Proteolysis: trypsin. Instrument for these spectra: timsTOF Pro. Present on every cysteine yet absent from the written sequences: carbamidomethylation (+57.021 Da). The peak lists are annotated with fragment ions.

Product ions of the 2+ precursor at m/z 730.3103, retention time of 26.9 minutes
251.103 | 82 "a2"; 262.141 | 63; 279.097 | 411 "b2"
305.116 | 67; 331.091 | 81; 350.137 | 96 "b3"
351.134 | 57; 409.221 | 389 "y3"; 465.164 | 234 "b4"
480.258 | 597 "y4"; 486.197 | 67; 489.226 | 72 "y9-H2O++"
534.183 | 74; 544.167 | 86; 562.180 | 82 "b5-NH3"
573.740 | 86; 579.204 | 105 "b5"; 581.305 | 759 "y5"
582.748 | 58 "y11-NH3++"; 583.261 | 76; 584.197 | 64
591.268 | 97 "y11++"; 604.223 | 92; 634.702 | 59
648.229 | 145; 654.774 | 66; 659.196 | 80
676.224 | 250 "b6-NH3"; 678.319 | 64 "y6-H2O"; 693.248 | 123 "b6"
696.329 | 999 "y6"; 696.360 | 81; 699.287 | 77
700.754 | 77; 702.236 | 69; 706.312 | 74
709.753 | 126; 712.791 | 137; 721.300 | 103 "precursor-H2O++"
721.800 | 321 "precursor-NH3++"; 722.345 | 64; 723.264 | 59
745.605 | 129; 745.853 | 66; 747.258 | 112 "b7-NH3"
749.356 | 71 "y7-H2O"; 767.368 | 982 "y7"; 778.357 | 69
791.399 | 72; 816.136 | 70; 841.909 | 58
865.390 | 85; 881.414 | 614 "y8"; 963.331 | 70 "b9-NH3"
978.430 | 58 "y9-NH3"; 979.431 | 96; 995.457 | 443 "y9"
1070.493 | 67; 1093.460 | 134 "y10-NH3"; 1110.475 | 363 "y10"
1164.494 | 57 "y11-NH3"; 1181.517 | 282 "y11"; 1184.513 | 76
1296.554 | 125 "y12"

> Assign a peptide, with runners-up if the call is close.
YDADNNADTASFR, probability 99%

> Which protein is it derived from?
Uncharacterized protein (XAT740_LOCUS17634, A0A814N8P9, Adineta ricciae), residues 196 to 208.